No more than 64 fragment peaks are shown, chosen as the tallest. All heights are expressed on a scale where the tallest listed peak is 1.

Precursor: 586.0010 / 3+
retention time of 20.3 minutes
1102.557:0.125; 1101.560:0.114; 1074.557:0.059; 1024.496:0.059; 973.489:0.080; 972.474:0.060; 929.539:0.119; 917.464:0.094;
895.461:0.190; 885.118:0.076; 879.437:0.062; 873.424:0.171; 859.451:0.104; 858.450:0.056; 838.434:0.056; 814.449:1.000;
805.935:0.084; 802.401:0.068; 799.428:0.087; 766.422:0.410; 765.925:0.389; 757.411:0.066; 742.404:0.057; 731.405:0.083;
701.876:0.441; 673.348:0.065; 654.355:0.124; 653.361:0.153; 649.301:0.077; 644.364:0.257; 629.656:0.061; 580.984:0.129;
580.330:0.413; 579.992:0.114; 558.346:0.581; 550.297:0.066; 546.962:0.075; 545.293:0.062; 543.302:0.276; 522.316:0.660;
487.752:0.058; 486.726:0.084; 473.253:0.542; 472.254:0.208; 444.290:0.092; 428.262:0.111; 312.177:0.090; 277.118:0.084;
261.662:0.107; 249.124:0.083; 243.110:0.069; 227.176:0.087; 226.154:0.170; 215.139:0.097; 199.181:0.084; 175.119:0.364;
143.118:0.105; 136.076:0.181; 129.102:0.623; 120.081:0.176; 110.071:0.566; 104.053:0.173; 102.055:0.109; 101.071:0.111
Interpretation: KPKDACTIARVEGIVR
Certainty: probable, 90%
Not ruled out: none in contention
Mods: none
Molecular formula: C75H134N24O22S
Intensity explained: 36%
Bonds covered: 6 of 15
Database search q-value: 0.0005
Protein: DNA-directed RNA polymerase subunit beta' (rpoC, B2UQY1)
Position in protein: 1139-1154
Organism: Akkermansia muciniphila
Observed mass: 1754.981 Da
Ion assignments: 175.12 -> y1+, 444.29 -> y4+, 644.36 -> y12++, 701.88 -> y13++, 765.93 -> y14++, 814.45 -> y15++, 543.30 -> y15+++, 226.15 -> b2+, 757.41 -> y14-NH3++, 805.94 -> y15-NH3++, 579.99 -> parent-H2O+++, 580.33 -> parent-NH3+++, 102.06 -> E immonium, 766.42 -> y14++ 13C

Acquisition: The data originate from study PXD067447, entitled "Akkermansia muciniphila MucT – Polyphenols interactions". The sample was obtained from Akkermansia muciniphila ATCC BAA-835. Experimental condition: strain: MucT (ATCC BAA-835); material: cells; medium: basal medium; treatment: vehicle control; time: 12 h. Peptides were generated by digestion with trypsin. The spectra come from Orbitrap Exploris 480, and fragmentation was by HCD.